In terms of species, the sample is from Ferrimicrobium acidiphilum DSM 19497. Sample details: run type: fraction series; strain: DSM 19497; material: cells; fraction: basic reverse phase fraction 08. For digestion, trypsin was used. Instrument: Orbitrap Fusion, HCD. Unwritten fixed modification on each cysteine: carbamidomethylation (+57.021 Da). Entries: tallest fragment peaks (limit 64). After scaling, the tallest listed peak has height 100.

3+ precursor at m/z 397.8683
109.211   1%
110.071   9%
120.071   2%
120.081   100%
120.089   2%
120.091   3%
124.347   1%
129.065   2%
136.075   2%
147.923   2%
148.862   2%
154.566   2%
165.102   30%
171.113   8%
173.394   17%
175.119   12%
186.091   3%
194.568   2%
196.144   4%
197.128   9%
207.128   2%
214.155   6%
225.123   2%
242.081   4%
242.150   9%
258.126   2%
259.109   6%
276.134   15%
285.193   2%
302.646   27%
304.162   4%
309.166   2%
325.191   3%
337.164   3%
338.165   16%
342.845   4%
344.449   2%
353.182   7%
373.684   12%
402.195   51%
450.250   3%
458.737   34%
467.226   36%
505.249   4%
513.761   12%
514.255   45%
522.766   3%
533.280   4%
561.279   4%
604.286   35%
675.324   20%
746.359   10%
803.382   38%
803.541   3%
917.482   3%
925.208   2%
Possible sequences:
1. FQLGAAHYER (0.99)
PTMs: none | Theoretical neutral mass: 1190.5833 Da | Matched intensity: 80% | Bond coverage: 9 of 9 | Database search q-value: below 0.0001 | Termini: one end was not made by the enzyme | Stretches of unproven order: none
Peak identities: 120.08 [F immonium] | 402.20 [y7++] | 514.26 [y9-NH3++] | 803.38 [y7] | 467.23 [y3] | 604.29 [y4] | 458.74 [y8++] | 302.65 [y4++] | 675.32 [y5] | 338.17 [y5++] | 276.13 [b2] | 175.12 [y1] | 373.68 [y6++] | 513.76 [y9-H2O++] | 746.36 [y6] | 110.07 [H immonium] | 242.15 [int(QL)] | 171.11 [int(LG)] | 259.11 [b2-NH3] | 214.16 [int(QL-CO)] | 304.16 [y2] | 522.77 [y9++] | 337.16 [int(GAAH)] | 258.13 [b2-H2O] | 136.08 [Y immonium] | 129.07 [int(GA)]